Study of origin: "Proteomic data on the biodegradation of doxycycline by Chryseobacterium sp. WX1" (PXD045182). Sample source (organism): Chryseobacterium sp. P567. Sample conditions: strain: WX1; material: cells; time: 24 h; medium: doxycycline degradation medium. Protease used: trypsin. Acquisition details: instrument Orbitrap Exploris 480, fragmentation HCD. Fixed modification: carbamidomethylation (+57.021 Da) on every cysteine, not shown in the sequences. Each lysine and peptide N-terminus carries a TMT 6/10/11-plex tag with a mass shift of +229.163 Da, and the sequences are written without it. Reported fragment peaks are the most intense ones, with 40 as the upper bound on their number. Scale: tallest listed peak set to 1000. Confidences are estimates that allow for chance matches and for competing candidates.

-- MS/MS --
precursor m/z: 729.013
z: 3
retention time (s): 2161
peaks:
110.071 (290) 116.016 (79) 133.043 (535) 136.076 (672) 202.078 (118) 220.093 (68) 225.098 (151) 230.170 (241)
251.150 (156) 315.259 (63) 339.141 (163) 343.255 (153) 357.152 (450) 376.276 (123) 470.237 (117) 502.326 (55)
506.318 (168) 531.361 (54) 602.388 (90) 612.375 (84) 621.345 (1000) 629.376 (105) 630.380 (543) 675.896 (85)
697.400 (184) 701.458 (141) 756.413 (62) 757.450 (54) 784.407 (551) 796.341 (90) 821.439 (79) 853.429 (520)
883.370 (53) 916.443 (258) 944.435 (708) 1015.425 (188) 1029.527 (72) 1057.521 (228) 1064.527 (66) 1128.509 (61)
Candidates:
* IYDYCIIGDNCVIHSN: 99%
Elemental formula: C92[13C]4H146N23[15N]O30S2; Cleavages seen: 10 of 15; Neutral mass: 2184.017 Da; Cleavage: one end was not made by the enzyme; Residues the ladder does not order: G8-V12, S15-N16
Explained peaks: 621.345 [b(3)], 944.435 [b(5)], 136.076 [imm(Y)], 784.407 [b(4)], 133.043 [imm(C(cam))], 357.152 [y(3)], 110.071 [imm(H)], 916.443 [a(5)], 230.170 [whole tag], 1057.521 [b(6)], 1015.425 [y(9)], 506.318 [b(2)], 339.141 [y(3)-H2O], 251.150 [internal IH], 343.255 [b(1)], 225.098 [internal HS], 470.237 [y(4)], 1029.527 [a(6)], 220.093 [y(2)], 315.259 [a(1)], 756.413 [a(4)], 1128.509 [y(10)]